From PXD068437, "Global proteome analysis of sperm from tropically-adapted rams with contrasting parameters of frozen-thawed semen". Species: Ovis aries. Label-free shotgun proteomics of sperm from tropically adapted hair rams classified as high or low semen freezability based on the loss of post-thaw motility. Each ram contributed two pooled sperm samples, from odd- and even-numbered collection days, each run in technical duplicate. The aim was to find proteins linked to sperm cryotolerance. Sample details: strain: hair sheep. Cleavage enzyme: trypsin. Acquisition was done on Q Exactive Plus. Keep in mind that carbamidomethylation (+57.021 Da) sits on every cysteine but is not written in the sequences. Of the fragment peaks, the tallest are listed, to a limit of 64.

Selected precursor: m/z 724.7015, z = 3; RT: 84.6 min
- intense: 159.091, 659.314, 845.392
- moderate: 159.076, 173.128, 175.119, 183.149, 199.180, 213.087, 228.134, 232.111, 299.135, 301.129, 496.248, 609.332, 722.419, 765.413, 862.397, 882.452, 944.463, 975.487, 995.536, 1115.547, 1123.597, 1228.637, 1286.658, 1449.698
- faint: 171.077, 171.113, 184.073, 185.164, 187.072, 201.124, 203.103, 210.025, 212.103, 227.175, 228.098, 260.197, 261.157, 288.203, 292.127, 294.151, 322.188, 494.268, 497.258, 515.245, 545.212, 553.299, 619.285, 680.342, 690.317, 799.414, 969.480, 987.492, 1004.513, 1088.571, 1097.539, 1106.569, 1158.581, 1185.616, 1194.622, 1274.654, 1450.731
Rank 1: SASAIVGHYTQLVWYSSFR
Reliability: 0.99
Formula: C101H146N26O28; Share of listed intensity explained: 48%
Peak assignments: b2 = 159.076; imm. W = 159.091; y1 = 175.119; b3-H2O = 228.098; b4-H2O = 299.135; internal HY = 301.129; y2 = 322.188; y4 = 496.248; y5 = 659.314; y6 = 845.392; b16(2+) = 882.452; y7 = 944.463; b10-H2O = 969.480; b10 = 987.492; b11-H2O = 1097.539; b11 = 1115.547; y9 = 1185.616; b12 = 1228.637; y10 = 1286.658; y11 = 1449.698